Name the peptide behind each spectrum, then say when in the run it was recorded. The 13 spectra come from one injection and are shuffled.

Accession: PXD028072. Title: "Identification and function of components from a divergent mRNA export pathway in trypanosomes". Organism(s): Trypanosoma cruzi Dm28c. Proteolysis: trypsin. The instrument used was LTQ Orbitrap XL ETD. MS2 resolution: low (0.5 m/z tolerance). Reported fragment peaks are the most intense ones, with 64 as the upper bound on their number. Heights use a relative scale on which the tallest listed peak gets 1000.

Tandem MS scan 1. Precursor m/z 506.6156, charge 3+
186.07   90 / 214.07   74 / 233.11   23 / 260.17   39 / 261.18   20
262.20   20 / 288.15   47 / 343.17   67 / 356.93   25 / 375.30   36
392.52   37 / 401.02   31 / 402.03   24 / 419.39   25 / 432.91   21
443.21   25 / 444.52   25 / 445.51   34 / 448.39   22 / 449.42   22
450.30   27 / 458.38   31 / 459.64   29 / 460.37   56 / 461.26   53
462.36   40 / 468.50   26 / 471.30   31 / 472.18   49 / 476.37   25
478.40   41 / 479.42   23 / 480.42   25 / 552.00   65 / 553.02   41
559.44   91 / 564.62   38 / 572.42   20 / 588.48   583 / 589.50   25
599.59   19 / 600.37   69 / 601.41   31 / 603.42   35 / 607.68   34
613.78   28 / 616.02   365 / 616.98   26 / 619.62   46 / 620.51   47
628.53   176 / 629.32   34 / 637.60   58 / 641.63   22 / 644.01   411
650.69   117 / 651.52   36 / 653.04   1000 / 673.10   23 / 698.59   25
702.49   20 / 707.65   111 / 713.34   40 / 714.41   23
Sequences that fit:
1. NVEPLKFSVELSR (prob. 98%)
Fragment ions:
a2 186.07
b2 214.07
b3 343.17
y3 375.30
y10²⁺ 588.48
y5 603.42
b11²⁺ 628.53
y11-H2O²⁺ 644.01
y11²⁺ 653.04
Elution time: 50.1 minutes

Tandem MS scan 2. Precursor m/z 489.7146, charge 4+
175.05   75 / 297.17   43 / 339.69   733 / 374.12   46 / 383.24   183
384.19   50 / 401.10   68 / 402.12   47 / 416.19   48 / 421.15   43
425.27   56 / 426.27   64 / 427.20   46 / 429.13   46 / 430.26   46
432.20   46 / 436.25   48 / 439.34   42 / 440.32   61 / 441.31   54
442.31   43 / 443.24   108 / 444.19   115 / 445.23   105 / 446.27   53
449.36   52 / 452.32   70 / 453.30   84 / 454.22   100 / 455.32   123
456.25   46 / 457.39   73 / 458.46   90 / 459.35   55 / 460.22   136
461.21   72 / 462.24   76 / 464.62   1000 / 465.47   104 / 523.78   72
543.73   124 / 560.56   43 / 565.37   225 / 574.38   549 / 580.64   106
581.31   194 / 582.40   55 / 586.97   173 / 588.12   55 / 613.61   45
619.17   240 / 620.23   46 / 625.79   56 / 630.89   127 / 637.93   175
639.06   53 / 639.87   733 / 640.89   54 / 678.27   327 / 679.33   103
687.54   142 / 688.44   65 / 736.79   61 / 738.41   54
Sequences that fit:
1. HRYPSM[+15.9949]EETMPENYR (prob. 99%)
Fragment ions:
y1 175.05
y5²⁺ 339.69
b9³⁺ 383.24
y3 452.32
b9-H2O²⁺ 565.37
b9²⁺ 574.38
y4 581.31
y4 13C 582.40
b10-H2O²⁺ 630.89
b10²⁺ 639.87
y5 678.27
y5 13C 679.33
Elution time: 31.4 minutes

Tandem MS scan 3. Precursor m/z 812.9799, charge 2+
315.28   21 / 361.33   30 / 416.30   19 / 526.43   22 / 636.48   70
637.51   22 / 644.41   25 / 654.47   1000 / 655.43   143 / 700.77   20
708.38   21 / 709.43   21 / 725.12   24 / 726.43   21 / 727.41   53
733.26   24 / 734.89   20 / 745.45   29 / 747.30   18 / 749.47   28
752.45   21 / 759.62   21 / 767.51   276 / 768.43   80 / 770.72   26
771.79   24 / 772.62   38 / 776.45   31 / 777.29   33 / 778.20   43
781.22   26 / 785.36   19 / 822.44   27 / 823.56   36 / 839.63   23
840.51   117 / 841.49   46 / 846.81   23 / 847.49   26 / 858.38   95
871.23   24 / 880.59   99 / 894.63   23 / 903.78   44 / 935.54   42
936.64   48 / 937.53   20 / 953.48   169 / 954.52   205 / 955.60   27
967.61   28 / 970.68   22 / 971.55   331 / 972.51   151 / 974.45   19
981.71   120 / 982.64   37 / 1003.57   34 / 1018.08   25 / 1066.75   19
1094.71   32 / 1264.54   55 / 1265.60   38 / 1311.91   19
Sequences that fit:
1. NSLTDLTLIPPVLTK (prob. 99%)
Fragment ions:
b3 315.28
y3 361.33
b4 416.30
y6-H2O 636.48
y6-H2O 13C 637.51
b6 644.41
y6 654.47
y6 13C 655.43
b7-H2O 727.41
b7 745.45
y7-H2O 749.47
y7 767.51
y7 13C 768.43
b8-H2O 840.51
b8 858.38
y8 880.59
b9-H2O 953.48
b9-NH3 954.52
b9-NH3 13C 955.60
b9 971.55
b9 13C 972.51
y9 981.71
y9 13C 982.64
y10 1094.71
Elution time: 70.0 minutes

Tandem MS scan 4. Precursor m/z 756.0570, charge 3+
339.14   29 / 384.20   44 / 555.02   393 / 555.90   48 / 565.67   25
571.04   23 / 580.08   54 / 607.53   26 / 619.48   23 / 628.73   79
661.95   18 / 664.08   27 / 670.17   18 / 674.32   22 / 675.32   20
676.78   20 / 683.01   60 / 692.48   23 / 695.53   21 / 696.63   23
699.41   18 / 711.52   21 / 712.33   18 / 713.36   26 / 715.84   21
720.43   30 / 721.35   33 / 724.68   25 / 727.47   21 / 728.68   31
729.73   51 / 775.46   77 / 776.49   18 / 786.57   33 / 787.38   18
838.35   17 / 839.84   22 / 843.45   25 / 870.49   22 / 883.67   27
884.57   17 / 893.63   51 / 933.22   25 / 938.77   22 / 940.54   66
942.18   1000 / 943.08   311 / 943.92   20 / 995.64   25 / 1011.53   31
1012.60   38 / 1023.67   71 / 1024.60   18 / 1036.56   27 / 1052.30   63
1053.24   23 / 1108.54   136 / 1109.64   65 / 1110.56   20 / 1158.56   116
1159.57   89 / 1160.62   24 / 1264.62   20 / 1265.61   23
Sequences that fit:
1. YGYPTLAHVGVPAGFEALFEK (prob. 99%)
Fragment ions:
b3 384.20
y10²⁺ 555.02
b14²⁺ 692.48
y15²⁺ 786.57
y17²⁺ 893.63
y8 940.54
y18²⁺ 942.18
y9 1011.53
y19²⁺ 1023.67
y10 1108.54
y10 13C 1109.64
b11 1158.56
b11 13C 1159.57
y12 1264.62
Elution time: 67.0 minutes

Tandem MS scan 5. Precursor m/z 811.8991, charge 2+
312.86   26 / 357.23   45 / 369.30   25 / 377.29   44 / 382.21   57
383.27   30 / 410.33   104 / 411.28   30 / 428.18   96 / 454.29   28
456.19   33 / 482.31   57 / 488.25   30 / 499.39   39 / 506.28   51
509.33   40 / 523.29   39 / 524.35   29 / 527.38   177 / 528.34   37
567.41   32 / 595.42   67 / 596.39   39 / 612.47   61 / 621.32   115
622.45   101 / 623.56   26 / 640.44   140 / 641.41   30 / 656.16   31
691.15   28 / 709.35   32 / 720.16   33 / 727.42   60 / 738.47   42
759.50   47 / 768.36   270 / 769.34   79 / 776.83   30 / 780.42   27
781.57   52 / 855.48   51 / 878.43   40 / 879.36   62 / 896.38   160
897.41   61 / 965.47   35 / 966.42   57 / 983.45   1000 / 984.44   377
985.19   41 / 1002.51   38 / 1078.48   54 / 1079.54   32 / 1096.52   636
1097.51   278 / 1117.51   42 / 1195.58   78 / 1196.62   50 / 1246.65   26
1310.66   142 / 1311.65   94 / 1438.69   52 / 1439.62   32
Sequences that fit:
1. ALGADVLSQFDETEK (prob. 99%)
Fragment ions:
y3 377.29
b5-H2O 410.33
b5-H2O 13C 411.28
b5 428.18
y4-H2O 488.25
a6 499.39
y4 506.28
b6-H2O 509.33
b6 527.38
b6 13C 528.34
y5 621.32
b7 640.44
b7 13C 641.41
b8-H2O 709.35
b8 727.42
y6 768.36
y6 13C 769.34
b9 855.48
y7-H2O 878.43
y7-NH3 879.36
y7 896.38
y7 13C 897.41
y8-H2O 965.47
y8-NH3 966.42
y8 983.45
y8 13C 984.44
b10 1002.51
y9-H2O 1078.48
y9 1096.52
y9 13C 1097.51
b11 1117.51
y10 1195.58
y10 13C 1196.62
b12 1246.65
y11 1310.66
y11 13C 1311.65
y13 1438.69
y13 13C 1439.62
Elution time: 58.2 minutes

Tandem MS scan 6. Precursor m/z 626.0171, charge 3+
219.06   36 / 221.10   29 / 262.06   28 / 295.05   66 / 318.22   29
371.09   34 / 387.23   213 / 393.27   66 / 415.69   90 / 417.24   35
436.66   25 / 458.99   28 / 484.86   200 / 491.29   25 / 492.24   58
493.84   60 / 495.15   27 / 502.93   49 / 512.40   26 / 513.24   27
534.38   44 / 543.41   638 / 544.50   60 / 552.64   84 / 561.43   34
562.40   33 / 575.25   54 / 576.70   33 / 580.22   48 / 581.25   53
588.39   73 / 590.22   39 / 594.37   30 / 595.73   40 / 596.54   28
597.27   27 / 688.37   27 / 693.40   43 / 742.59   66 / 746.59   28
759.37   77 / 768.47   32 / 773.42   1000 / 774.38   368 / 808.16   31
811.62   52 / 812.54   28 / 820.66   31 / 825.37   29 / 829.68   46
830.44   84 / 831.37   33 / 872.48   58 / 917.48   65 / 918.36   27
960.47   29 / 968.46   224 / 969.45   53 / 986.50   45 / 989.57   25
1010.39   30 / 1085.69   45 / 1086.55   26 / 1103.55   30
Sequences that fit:
1. FAVVSALAASSVPALVMSR (prob. 99%)
Fragment ions:
b2 219.06
y2 262.06
b3 318.22
y7²⁺ 387.23
y3 393.27
b9²⁺ 415.69
b4 417.24
y4 492.24
b12-H2O²⁺ 543.41
b12²⁺ 552.64
b6 575.25
b7 688.37
b8 759.37
y7 773.42
y7 13C 774.38
b9 830.44
b9 13C 831.37
y8 872.48
b10 917.48
b10 13C 918.36
b11-H2O 986.50
b12 1103.55
Elution time: 69.8 minutes

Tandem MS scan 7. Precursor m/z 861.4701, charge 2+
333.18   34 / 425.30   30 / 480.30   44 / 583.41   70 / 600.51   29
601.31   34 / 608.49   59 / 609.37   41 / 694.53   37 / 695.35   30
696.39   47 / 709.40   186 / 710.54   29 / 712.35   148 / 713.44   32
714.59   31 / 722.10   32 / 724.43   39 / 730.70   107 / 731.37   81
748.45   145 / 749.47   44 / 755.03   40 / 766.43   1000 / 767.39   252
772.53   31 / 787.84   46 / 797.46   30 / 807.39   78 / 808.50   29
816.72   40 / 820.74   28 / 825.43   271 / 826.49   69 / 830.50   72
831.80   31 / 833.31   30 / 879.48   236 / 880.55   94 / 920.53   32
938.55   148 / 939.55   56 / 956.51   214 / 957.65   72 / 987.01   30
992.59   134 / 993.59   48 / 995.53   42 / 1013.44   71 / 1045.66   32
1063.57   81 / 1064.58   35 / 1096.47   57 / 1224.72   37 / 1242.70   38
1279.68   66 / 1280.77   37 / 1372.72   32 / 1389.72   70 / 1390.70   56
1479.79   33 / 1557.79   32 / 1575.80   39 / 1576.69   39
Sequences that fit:
1. EISLSEALLGTQFSVK (prob. 99%)
Fragment ions:
y3 333.18
b4-H2O 425.30
y4 480.30
y6 709.40
y6 13C 710.54
b7-H2O 712.35
b7-H2O 13C 713.44
y14-H2O²⁺ 731.37
y7-H2O 748.45
y7 766.43
y7 13C 767.39
b8-H2O 825.43
b8-H2O 13C 826.49
y8 879.48
y8 13C 880.55
b9-H2O 938.55
b9-H2O 13C 939.55
b9 956.51
b9 13C 957.65
y9 992.59
y9 13C 993.59
b10-H2O 995.53
b10 1013.44
y10-H2O 1045.66
y10 1063.57
y10 13C 1064.58
b12-H2O 1224.72
b12 1242.70
y12 1279.68
y12 13C 1280.77
b13-NH3 1372.72
b13 1389.72
b13 13C 1390.70
y14 1479.79
b15-H2O 1557.79
b15 1575.80
b15 13C 1576.69
Elution time: 67.7 minutes

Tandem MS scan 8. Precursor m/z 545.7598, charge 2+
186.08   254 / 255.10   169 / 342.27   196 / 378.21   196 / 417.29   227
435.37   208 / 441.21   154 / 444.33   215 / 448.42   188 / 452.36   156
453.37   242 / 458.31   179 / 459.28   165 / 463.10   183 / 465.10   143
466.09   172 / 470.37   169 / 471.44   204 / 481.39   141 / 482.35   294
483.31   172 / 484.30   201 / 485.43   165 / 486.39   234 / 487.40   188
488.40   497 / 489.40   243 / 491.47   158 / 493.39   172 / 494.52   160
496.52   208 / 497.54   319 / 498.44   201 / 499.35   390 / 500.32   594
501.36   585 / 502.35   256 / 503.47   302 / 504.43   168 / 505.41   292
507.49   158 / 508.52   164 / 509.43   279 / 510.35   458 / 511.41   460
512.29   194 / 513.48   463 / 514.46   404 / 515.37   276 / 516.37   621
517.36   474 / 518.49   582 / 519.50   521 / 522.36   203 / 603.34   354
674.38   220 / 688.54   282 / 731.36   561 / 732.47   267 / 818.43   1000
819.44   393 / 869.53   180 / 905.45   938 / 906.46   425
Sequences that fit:
1. NASSGADAIER (prob. 99%)
Fragment ions:
b2 186.08
b3-H2O 255.10
b4-H2O 342.27
y3 417.29
y9²⁺ 453.37
y4 488.40
y5 603.34
y6 674.38
y7 731.36
y7 13C 732.47
y8 818.43
y8 13C 819.44
y9 905.45
y9 13C 906.46
Elution time: 26.3 minutes

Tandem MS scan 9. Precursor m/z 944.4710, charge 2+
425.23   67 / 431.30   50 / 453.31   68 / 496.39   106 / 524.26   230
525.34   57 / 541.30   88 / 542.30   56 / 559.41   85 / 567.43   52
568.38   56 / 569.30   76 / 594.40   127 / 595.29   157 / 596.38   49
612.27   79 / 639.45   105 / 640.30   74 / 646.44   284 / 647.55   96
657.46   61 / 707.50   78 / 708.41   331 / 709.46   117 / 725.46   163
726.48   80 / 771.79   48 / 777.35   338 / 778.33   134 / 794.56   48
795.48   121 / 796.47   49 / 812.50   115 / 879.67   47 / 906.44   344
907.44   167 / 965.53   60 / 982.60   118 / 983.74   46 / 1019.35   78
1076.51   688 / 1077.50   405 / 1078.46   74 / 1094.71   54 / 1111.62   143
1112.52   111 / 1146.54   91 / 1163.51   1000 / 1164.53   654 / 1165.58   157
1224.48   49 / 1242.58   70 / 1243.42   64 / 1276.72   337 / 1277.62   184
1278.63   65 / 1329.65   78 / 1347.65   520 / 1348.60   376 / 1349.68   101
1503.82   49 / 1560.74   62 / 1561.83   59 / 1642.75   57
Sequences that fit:
1. AANAGGVAISGLEMSQNAAR (prob. 99%)
Fragment ions:
b6-NH3 425.23
y4 431.30
b7-NH3 524.26
b7-NH3 13C 525.34
b7 541.30
y5 559.41
b8-H2O 594.40
b8-NH3 595.29
b8-NH3 13C 596.38
b8 612.27
y6 646.44
y6 13C 647.55
b9-H2O 707.50
b9-NH3 708.41
b9-NH3 13C 709.46
b9 725.46
b9 13C 726.48
y7 777.35
y7 13C 778.33
b10-H2O 794.56
b10-NH3 795.48
b10-NH3 13C 796.47
b10 812.50
y8 906.44
y8 13C 907.44
b12-NH3 965.53
b12 982.60
b12 13C 983.74
y10 1076.51
y10 13C 1077.50
b13-NH3 1094.71
b13 1111.62
b13 13C 1112.52
y11-NH3 1146.54
y11 1163.51
y11 13C 1164.53
b14 1242.58
b14 13C 1243.42
y12 1276.72
y12 13C 1277.62
b15 1329.65
y13 1347.65
y13 13C 1348.60
y15 1503.82
y16 1560.74
y16 13C 1561.83
b18 1642.75
Elution time: 48.5 minutes

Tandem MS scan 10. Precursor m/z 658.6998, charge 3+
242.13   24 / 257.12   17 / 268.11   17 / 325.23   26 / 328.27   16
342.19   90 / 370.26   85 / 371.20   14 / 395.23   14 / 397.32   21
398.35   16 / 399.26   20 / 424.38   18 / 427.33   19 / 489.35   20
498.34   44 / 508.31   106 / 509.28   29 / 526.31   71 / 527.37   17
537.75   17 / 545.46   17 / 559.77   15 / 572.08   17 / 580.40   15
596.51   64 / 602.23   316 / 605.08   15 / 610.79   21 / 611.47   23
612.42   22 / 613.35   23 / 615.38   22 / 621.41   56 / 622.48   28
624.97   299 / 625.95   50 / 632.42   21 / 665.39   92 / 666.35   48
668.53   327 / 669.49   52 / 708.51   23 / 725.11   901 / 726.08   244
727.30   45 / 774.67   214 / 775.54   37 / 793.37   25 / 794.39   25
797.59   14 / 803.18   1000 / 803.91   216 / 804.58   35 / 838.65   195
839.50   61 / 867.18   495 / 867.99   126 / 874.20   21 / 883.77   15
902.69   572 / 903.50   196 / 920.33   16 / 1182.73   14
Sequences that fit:
1. GIAGAGVLSGVDALKPMYVR (prob. 99%)
Fragment ions:
b3 242.13
a5 342.19
b5 370.26
b5 13C 371.20
y6²⁺ 397.32
a6 399.26
a7 498.34
b7-H2O 508.31
b7-H2O 13C 509.28
b7 526.31
b7 13C 527.37
y18³⁺ 602.23
b8-H2O 621.41
b8-H2O 13C 622.48
y11²⁺ 624.97
y5 665.39
y5 13C 666.35
y12²⁺ 668.53
b9-H2O 708.51
y13²⁺ 725.11
y14²⁺ 774.67
y6 793.37
y15²⁺ 803.18
y16²⁺ 838.65
y17²⁺ 867.18
y18²⁺ 902.69
Elution time: 58.0 minutes

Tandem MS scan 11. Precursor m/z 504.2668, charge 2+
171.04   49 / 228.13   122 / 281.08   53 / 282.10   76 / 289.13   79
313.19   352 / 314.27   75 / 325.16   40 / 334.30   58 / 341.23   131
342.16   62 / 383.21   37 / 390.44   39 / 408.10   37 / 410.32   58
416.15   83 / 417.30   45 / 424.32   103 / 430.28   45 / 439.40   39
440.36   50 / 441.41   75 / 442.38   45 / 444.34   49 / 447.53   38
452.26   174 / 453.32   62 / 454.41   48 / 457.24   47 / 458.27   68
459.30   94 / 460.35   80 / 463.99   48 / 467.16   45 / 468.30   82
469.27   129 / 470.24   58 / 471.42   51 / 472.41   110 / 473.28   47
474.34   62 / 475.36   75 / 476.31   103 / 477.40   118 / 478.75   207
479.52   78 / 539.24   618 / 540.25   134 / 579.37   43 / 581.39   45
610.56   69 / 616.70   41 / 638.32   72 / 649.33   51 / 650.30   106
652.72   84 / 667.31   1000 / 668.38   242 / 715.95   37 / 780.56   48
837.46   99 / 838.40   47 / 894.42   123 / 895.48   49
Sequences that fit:
1. LGGIQSYNR (prob. 99%)
Fragment ions:
b2 171.04
b3 228.13
y2 289.13
a4 313.19
b4 341.23
y3 452.26
y3 13C 453.32
b5 469.27
y4 539.24
y4 13C 540.25
y5-H2O 649.33
y5-NH3 650.30
y5 667.31
y5 13C 668.38
y7 837.46
y7 13C 838.40
y8 894.42
y8 13C 895.48
Elution time: 33.2 minutes

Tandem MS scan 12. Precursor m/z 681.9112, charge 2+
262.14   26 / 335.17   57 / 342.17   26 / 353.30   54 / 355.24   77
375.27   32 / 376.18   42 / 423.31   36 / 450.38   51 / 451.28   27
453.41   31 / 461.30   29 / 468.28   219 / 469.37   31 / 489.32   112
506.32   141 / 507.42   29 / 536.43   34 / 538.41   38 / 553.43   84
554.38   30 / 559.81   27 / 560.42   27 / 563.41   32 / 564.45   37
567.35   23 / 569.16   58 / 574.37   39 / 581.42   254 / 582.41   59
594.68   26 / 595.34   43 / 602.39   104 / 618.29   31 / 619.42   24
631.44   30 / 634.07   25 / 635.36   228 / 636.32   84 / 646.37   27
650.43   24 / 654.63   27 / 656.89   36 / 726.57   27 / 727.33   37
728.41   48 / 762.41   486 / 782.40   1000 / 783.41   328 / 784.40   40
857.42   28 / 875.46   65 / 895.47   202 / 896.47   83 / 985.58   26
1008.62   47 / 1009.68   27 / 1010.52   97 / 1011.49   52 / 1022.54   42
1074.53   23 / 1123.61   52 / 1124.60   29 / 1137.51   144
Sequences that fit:
1. LLQLIPSFIYR (prob. 99%)
Fragment ions:
b3 355.24
b4-H2O 450.38
b4 468.28
b4 13C 469.37
a5 553.43
b5-H2O 563.41
b5-NH3 564.45
b5 581.42
b5 13C 582.41
a6 650.43
y6 782.40
y6 13C 783.41
y7 895.47
y7 13C 896.47
Elution time: 70.4 minutes

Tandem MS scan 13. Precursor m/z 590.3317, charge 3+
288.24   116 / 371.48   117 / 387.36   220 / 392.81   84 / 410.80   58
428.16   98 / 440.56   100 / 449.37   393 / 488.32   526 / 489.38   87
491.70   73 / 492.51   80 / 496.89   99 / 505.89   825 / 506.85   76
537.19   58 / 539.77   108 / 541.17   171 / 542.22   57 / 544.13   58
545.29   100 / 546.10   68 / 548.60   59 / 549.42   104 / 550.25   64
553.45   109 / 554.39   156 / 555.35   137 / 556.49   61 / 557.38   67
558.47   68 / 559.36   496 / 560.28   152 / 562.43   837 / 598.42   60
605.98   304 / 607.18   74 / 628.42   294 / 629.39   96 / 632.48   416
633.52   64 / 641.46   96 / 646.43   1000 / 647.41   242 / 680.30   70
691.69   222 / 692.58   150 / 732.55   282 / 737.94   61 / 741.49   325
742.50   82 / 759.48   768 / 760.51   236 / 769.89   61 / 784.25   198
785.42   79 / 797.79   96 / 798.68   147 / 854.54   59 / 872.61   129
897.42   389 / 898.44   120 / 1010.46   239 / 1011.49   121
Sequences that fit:
1. DAKEPDQLILSATVIR (prob. 99%)
Fragment ions:
y2 288.24
y3 387.36
b7²⁺ 392.81
b8²⁺ 449.37
y4 488.32
y4 13C 489.38
b9-H2O²⁺ 496.89
b9²⁺ 505.89
b5 541.17
b5 13C 542.22
b10-H2O²⁺ 553.45
y10²⁺ 557.38
y5 559.36
y5 13C 560.28
b10²⁺ 562.43
b11²⁺ 605.98
y6-H2O 628.42
b12-H2O²⁺ 632.48
b12²⁺ 641.46
y6 646.43
y6 13C 647.41
b14-H2O²⁺ 732.55
b14²⁺ 741.49
y7 759.48
y7 13C 760.51
b7 784.25
b7 13C 785.42
b15²⁺ 797.79
y8-H2O 854.54
y8 872.61
b8 897.42
b8 13C 898.44
b9 1010.46
b9 13C 1011.49
Elution time: 57.5 minutes